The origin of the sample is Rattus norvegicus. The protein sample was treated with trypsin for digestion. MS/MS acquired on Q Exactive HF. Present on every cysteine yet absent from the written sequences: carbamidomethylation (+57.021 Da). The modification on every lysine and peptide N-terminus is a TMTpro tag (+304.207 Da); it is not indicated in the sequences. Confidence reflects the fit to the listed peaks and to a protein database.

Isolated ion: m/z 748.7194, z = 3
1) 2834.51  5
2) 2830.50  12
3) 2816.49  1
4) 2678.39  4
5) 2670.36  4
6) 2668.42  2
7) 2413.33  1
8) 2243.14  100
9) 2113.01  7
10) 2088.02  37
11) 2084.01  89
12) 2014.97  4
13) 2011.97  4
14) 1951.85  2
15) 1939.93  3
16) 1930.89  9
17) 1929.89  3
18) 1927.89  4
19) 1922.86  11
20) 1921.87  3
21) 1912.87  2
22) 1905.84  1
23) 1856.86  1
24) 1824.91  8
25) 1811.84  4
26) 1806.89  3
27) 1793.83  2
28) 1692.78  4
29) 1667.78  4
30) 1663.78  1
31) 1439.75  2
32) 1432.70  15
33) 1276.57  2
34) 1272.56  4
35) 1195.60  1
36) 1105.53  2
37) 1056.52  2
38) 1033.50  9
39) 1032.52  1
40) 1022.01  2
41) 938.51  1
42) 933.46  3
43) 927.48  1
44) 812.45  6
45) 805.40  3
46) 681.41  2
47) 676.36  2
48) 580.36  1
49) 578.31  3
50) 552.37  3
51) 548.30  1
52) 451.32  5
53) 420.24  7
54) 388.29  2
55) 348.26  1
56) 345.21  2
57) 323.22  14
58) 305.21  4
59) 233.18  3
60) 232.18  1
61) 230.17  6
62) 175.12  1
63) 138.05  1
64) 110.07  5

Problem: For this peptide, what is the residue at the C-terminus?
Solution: It is lysine (K).

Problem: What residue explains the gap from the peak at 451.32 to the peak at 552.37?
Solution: The gap equals 101.05 and corresponds to threonine (T), which has a residue mass of 101.05.

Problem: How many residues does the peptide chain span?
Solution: 13 residues long.

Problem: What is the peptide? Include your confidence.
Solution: DQQEQVREDMETK, probability 99%

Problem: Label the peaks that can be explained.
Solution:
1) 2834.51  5 ?
2) 2830.50  12 ?
3) 2816.49  1 ?
4) 2678.39  4 ?
5) 2670.36  4 ?
6) 2668.42  2 ?
7) 2413.33  1 ?
8) 2243.14  100 ?
9) 2113.01  7 ?
10) 2088.02  37 ?
11) 2084.01  89 ?
12) 2014.97  4 ?
13) 2011.97  4 ?
14) 1951.85  2 ?
15) 1939.93  3 ?
16) 1930.89  9 ?
17) 1929.89  3 ?
18) 1927.89  4 ?
19) 1922.86  11 ?
20) 1921.87  3 ?
21) 1912.87  2 ?
22) 1905.84  1 ?
23) 1856.86  1 ?
24) 1824.91  8 y12
25) 1811.84  4 ?
26) 1806.89  3 y12-H2O
27) 1793.83  2 b12
28) 1692.78  4 b11
29) 1667.78  4 ?
30) 1663.78  1 ?
31) 1439.75  2 y9
32) 1432.70  15 b9
33) 1276.57  2 ?
34) 1272.56  4 ?
35) 1195.60  1 y7-NH3
36) 1105.53  2 ?
37) 1056.52  2 y6
38) 1033.50  9 ?
39) 1032.52  1 b6
40) 1022.01  2 ?
41) 938.51  1 ?
42) 933.46  3 b5
43) 927.48  1 y5
44) 812.45  6 y4
45) 805.40  3 b4
46) 681.41  2 y3
47) 676.36  2 b3
48) 580.36  1 ?
49) 578.31  3 ?
50) 552.37  3 y2
51) 548.30  1 b2
52) 451.32  5 y1
53) 420.24  7 b1
54) 388.29  2 ?
55) 348.26  1 ?
56) 345.21  2 ?
57) 323.22  14 ?
58) 305.21  4 cleaved tag
59) 233.18  3 ?
60) 232.18  1 ?
61) 230.17  6 ?
62) 175.12  1 ?
63) 138.05  1 ?
64) 110.07  5 ?

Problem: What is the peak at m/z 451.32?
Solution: At m/z 451.32: y1, corresponding to the last residue (K), charge 1+.

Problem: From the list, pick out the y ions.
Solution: y1, y2, y3, y4, y5, y6, y9 and y12.

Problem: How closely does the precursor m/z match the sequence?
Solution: The deviation from the calculated m/z of 748.7189 is +0.7 ppm.